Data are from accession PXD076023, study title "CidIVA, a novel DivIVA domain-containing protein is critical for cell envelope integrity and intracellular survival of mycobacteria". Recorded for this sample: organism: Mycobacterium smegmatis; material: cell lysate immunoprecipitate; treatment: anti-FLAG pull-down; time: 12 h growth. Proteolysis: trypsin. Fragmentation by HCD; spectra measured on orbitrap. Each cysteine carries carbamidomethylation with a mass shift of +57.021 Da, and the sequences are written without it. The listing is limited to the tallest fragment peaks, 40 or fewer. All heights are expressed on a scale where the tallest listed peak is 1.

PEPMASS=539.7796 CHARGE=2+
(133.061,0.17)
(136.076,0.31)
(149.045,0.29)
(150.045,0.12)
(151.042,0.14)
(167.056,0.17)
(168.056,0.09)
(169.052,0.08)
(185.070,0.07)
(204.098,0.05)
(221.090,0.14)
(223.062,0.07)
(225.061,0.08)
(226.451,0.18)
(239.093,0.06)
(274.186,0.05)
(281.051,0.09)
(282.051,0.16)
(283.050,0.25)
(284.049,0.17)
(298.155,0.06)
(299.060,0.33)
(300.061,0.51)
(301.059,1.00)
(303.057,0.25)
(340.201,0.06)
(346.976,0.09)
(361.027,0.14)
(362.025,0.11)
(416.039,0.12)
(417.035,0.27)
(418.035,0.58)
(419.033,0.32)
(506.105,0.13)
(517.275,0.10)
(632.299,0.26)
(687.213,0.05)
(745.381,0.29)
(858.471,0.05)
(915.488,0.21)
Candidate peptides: {"YGLLDDQVR": 0.99}
Molecular formula: C47H75N13O16; Error: -0.8 ppm; Explained intensity: 18%; Bonds covered: 6 of 8; Neutral mass: 1077.545 Da; Residues whose order the peaks leave open: D6-Q7, V8-R9
What each peak is: 274.19 y2, 517.28 y4, 632.30 y5, 745.38 y6, 858.47 y7, 915.49 y8, 221.09 b2, 136.08 Y immonium